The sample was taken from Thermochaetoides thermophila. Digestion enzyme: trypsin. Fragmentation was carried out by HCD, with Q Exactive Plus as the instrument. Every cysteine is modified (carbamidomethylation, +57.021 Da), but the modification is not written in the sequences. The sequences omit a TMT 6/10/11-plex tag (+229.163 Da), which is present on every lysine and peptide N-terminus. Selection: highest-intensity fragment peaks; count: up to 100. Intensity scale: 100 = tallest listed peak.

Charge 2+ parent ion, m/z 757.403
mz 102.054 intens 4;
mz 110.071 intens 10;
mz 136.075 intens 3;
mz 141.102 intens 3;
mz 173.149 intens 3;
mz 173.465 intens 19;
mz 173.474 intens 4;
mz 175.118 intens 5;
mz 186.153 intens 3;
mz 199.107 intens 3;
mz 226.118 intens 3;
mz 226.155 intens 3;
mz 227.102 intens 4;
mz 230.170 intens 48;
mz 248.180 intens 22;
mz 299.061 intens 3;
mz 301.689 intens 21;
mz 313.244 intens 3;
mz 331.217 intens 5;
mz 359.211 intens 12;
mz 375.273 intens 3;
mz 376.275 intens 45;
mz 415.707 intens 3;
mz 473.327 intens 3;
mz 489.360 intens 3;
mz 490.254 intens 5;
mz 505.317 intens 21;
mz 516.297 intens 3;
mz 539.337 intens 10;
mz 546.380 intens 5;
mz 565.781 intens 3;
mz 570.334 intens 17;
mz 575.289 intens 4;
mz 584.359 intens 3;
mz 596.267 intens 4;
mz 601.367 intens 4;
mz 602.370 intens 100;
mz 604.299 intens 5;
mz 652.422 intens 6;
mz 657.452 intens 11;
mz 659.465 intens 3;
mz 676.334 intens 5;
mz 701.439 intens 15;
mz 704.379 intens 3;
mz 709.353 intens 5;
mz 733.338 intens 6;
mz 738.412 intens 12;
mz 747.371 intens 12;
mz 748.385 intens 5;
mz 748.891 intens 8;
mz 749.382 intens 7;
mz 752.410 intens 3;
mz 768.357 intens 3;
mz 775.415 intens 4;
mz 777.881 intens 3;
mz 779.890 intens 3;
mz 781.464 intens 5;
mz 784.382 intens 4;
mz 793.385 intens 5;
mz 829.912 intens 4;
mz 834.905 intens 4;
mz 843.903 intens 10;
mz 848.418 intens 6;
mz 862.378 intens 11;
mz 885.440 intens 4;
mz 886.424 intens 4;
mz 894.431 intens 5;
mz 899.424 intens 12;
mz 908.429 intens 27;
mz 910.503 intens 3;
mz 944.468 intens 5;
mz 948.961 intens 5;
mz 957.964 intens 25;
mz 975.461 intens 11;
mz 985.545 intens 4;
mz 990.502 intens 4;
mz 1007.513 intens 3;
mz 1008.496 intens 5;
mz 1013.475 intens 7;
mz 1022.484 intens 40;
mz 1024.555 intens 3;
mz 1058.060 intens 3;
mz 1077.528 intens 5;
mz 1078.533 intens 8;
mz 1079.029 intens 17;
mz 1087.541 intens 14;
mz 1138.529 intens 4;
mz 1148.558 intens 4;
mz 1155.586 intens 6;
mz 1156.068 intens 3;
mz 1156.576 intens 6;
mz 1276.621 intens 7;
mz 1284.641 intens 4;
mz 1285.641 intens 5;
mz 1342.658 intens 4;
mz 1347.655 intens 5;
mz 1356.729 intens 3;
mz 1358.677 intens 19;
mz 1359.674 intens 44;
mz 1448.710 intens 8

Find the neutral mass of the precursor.
(m/z − 1.00728) × 2 = 1512.791 Da.

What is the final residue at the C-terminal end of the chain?
K, lysine.

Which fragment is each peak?
376.275 y1 +K
539.337 y2 +Y
652.422 y3 +L
781.464 y4 +E
910.503 y5 +E
1024.555 y6 +N
1155.586 y7 +M
359.211 b1 +E
490.254 b2 +M
604.299 b3 +N
733.338 b4 +E
862.378 b5 +E
975.461 b6 +L
1138.529 b7 +Y
1007.513 y6-NH3
331.217 a1
748.891 precursor-NH3²⁺
102.054 imm(E)
136.075 imm(Y)
230.170 intact tag

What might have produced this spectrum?
EMNEELYK
Match confidence: 99%
Other contenders: none

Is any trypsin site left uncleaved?
None.

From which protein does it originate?
chitinase (CTHT_0017780, G0S2M6, Chaetomium thermophilum), residues 1250 to 1257.

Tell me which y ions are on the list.
y1, y2, y3, y4, y5, y6 and y7.